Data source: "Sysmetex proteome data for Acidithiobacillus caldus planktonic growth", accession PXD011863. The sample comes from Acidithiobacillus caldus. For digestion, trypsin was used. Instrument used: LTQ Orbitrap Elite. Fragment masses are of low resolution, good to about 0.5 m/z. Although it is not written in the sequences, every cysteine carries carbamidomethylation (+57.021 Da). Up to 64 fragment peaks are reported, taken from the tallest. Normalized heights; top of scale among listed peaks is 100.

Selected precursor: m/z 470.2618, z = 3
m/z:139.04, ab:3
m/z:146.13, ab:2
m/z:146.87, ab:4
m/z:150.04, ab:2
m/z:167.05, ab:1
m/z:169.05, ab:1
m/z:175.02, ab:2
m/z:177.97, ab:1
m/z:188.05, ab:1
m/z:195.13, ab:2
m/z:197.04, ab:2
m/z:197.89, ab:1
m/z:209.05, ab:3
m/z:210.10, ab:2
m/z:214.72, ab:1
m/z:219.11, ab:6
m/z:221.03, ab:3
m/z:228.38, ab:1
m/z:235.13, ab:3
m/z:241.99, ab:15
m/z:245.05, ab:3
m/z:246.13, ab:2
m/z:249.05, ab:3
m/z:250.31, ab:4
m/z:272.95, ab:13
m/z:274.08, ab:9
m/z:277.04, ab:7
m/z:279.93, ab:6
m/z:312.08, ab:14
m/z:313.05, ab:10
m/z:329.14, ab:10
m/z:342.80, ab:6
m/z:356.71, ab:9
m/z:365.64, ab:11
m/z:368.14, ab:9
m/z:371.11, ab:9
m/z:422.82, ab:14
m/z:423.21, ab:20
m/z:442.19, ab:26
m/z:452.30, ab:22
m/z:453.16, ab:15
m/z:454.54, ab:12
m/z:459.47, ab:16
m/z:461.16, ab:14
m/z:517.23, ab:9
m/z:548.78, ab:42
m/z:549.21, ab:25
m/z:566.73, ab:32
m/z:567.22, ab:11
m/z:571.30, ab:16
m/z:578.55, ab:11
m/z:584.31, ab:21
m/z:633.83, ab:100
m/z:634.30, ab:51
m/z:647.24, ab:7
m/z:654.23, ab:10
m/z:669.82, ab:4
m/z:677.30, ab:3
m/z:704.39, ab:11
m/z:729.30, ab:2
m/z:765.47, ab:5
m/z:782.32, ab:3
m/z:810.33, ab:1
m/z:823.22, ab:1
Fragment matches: 146.87 = y1 +K; 548.78 = y10^2; 584.31 = y11^2 +A; 633.83 = y12^2 +V; 241.99 = b3 +AAV; 677.30 = b8-H2O
Best candidate: AAVAPVGEARPGWK [0.99]
Theoretical neutral mass: 1407.7623 Da | Intensity explained: 27% | Protein match: NADH-quinone oxidoreductase (BAE27_00280, A0A1E7YRN7) | Position in protein: 606-619 | Stretches of unproven order: P5-W13